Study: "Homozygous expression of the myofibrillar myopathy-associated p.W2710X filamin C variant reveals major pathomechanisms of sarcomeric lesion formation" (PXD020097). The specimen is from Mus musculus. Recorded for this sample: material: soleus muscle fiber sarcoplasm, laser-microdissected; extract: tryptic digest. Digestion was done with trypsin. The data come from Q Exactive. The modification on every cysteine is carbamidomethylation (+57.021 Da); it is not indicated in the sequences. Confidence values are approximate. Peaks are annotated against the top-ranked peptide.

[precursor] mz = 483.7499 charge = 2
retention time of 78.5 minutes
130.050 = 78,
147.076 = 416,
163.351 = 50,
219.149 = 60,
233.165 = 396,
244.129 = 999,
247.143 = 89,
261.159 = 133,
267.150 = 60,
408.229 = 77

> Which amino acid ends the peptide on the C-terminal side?
Q = glutamine.

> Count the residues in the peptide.
8 residues long.

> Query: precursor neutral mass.
965.485 Da, which is the difference m/z − 1.00728 multiplied by 2.

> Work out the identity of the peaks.
y1 at 147.076 | y2 at 244.129 | b2 at 261.159 | b3 at 408.229 | y1-NH3 at 130.050 | a2 at 233.165 | FV-CO internal at 219.149 | FV internal at 247.143

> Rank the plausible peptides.
LFFVSEPQ
Estimated confidence: almost certain, 99%

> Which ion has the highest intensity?
Identity of m/z 244.129: y2 - the last 2 residues (PQ), charge 1+.

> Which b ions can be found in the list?
b2 and b3.

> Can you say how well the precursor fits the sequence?
Calculated m/z 483.7502 implies an error of -0.6 ppm.